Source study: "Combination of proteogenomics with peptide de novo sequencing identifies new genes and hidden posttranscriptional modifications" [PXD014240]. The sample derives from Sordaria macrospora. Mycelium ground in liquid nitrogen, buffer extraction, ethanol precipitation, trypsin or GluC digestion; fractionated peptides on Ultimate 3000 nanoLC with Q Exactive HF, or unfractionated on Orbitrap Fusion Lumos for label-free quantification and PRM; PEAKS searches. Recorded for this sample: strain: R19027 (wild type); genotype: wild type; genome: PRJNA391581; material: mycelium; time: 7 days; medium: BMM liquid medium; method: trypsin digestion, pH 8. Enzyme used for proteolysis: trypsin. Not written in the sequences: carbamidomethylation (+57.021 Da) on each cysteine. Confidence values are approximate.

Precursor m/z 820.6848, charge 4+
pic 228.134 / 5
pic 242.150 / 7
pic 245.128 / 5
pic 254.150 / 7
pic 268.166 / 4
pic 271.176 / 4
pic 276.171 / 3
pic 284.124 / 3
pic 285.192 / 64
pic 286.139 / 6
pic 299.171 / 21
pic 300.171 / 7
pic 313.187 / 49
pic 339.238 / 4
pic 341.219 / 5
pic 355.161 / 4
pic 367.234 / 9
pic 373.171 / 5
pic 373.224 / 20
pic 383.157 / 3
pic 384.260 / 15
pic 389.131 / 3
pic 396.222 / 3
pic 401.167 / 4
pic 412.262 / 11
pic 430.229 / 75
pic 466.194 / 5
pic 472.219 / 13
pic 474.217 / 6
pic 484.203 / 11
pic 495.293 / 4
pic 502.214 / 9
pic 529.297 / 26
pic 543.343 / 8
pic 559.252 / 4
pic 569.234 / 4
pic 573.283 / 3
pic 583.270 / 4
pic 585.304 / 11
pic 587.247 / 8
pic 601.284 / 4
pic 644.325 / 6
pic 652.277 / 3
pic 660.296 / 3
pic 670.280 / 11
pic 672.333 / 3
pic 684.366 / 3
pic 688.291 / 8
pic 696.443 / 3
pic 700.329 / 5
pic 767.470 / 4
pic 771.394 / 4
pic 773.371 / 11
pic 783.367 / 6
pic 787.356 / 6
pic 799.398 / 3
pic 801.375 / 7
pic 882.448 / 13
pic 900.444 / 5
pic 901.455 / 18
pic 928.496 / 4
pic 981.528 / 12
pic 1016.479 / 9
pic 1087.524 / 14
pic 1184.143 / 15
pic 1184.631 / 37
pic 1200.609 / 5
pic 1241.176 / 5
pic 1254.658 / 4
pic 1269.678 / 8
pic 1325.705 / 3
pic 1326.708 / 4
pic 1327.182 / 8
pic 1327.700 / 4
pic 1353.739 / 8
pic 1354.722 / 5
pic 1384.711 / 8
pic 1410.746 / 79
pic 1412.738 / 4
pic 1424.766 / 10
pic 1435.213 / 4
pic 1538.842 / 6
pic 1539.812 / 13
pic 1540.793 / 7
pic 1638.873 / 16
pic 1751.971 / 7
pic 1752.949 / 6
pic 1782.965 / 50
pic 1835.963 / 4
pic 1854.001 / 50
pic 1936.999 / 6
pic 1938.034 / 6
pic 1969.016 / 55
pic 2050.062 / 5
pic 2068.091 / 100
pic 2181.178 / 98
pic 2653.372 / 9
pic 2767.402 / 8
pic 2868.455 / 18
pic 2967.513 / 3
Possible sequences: unassigned
Observed mass: 3278.710 Da